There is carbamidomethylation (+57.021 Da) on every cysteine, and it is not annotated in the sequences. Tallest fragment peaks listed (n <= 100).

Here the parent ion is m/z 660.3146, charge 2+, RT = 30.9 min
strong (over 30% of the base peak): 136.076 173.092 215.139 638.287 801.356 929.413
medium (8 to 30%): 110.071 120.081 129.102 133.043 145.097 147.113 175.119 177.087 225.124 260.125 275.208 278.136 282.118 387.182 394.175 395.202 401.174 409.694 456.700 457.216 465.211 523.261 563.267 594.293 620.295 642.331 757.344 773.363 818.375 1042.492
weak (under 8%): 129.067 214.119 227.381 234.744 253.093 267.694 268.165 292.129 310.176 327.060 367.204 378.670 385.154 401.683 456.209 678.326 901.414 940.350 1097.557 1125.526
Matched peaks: 177.087 = y2, 278.136 = y3, 282.118 = b3, 395.202 = b4, 523.261 = b5, 638.287 = b6, 801.356 = b7, 401.174 = b7^2, 929.413 = b8, 465.211 = b8^2, 1042.492 = b9, 260.125 = y3-18, 456.209 = b8-18^2, 456.700 = b8-17^2, 1125.526 = b10-18, 563.267 = b10-18^2, 901.414 = a8, 145.097 = int. TA-28, 173.092 = int. TA, 215.139 = int. IT, 292.129 = int. YQ, 110.071 = immonium H, 136.076 = immonium Y
Candidates:
1. SGHIQDYQITAS - confident
PTMs: none; Molecular formula: C56H86N16O21; Share of listed intensity explained: 62%; Bond coverage: 8 of 11; Source protein: EGF-like repeat and discoidin I-like domain-containing protein 3 (EDIL3, O43854); Position in protein: 327-338; Species: Homo sapiens; Observed mass: 1318.615 Da; Peptide ends: one end was not made by the enzyme; Residues the ladder does not order: S1-H3, A11-S12

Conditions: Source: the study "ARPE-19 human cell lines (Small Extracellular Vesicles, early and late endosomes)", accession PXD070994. The analysed material came from Homo sapiens. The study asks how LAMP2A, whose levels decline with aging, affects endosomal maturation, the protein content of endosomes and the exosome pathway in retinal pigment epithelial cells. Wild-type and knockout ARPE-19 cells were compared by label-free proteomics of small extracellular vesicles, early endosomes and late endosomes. Fractions in SDS/DTT were cleaned with 8 M urea on filter columns, reduced and alkylated, then trypsin-digested overnight. Nano-LC on in-house C18 columns with a 113 min gradient, positive-mode top-15 DDA HCD on an Orbitrap; label-free. Sample details: strain: ARPE-19; material: late endosomes; genotype: wild type. For digestion, trypsin was used. Which instrument? Q Exactive HF.